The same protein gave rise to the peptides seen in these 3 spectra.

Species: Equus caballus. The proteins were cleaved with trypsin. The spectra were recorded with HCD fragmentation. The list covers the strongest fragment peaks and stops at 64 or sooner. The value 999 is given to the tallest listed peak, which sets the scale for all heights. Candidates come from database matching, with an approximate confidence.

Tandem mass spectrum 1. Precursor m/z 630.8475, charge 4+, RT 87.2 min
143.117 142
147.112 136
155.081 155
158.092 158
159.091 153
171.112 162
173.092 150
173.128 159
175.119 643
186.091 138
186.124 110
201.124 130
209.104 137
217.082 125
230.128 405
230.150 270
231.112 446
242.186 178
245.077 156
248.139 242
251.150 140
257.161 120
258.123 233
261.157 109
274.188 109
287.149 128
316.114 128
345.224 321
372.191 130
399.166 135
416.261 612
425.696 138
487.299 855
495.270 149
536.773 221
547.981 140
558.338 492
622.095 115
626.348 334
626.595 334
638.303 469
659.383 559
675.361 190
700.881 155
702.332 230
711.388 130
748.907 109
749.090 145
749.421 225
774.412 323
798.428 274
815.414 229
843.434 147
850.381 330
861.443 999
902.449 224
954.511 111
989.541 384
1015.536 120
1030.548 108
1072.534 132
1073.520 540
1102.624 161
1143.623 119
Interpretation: QFLFRPWDVTKLKSDTAAAAVR (prob. 99%)
What each peak is:
175.119 → y_1
274.188 → y_2
345.224 → y_3
416.261 → y_4
487.299 → y_5
558.338 → y_6
659.383 → y_7
774.412 → y_8
861.443 → y_9
989.541 → y_10
495.270 → y_10²⁺
1102.624 → y_11
711.388 → y_19³⁺
749.090 → y_20³⁺
158.092 → y_1-NH3
257.161 → y_2-NH3
843.434 → y_9-H2O
258.123 → b_2-H2O
372.191 → b_3-NH3
675.361 → b_5-NH3
1072.534 → b_8-H2O
1073.520 → b_8-NH3
536.773 → b_8-H2O²⁺
700.881 → b_11-H2O²⁺
248.139 → a_2
626.348 → parent-H2O⁴⁺
626.595 → parent-NH3⁴⁺
143.117 → int AV-CO
155.081 → int TA-H2O
171.112 → int AV
173.092 → int TA
173.128 → int VT-CO
201.124 → int VT
217.082 → int DT
230.150 → int TK
242.186 → int KL
399.166 → int PWD
159.091 → immonium W
749.421 → y_20³⁺+i

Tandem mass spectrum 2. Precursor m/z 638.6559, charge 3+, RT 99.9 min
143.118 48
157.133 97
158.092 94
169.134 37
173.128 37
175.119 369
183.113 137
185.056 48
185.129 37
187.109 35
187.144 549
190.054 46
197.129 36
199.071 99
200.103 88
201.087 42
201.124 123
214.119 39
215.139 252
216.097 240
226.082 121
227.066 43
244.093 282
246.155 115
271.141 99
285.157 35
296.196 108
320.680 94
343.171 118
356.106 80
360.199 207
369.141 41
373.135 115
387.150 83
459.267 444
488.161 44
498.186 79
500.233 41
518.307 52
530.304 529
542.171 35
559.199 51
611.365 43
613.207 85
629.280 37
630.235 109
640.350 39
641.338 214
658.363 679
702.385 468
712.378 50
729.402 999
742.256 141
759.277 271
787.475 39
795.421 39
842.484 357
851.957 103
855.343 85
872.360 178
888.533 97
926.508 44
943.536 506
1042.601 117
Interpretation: NEEDAAELVTLAQAVNAR (prob. 99%)
What each peak is:
175.119 → y_1
246.155 → y_2
360.199 → y_3
459.267 → y_4
530.304 → y_5
658.363 → y_6
729.402 → y_7
842.484 → y_8
943.536 → y_9
1042.601 → y_10
244.093 → b_2
373.135 → b_3
488.161 → b_4
559.199 → b_5
630.235 → b_6
759.277 → b_7
872.360 → b_8
158.092 → y_1-NH3
343.171 → y_3-NH3
641.338 → y_6-NH3
712.378 → y_7-NH3
926.508 → y_9-NH3
226.082 → b_2-H2O
227.066 → b_2-NH3
356.106 → b_3-NH3
542.171 → b_5-NH3
613.207 → b_6-NH3
742.256 → b_7-NH3
855.343 → b_8-NH3
216.097 → a_2
157.133 → int LA-CO
173.128 → int VT-CO
183.113 → int VT-H2O
185.129 → int LA
187.144 → int TL-CO
197.129 → int TL-H2O
200.103 → int AQ
201.087 → int AE
201.124 → int VT
214.119 → int VN
215.139 → int TL
271.141 → int AQA
285.157 → int AVN
387.150 → int EDAA

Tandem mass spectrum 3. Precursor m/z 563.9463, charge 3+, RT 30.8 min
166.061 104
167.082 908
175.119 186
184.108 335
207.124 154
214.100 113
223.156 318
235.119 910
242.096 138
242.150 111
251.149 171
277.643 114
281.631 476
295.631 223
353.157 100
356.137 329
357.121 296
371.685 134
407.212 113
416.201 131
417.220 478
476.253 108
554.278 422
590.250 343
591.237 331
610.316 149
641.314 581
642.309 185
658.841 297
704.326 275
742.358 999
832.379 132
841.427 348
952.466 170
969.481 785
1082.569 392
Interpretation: QMNPHIQVTSHQNR (prob. 99%)
What each peak is:
175.119 → y_1
417.220 → y_3
554.278 → y_4
277.643 → y_4²⁺
641.314 → y_5
742.358 → y_6
371.685 → y_6²⁺
841.427 → y_7
969.481 → y_8
1082.569 → y_9
610.316 → y_10²⁺
658.841 → y_11²⁺
952.466 → y_8-NH3
242.096 → b_2-H2O
356.137 → b_3-H2O
357.121 → b_3-NH3
590.250 → b_5-H2O
591.237 → b_5-NH3
295.631 → b_5-H2O²⁺
832.379 → b_7-NH3
416.201 → b_7-H2O²⁺
207.124 → int PH-CO
223.156 → int HI-CO
235.119 → int PH
242.150 → int IQ
251.149 → int HI
353.157 → int SHQ

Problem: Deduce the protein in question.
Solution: Ubiquitin-like modifier-activating enzyme 1 (UBA1, A0A9L0SGW6).

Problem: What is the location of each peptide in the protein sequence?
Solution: NEEDAAELVTLAQAVNAR (311-328), QFLFRPWDVTKLKSDTAAAAVR (476-497), QMNPHIQVTSHQNR (498-511).

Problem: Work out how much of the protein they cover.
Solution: In residues: 54 of 1018, or 5%.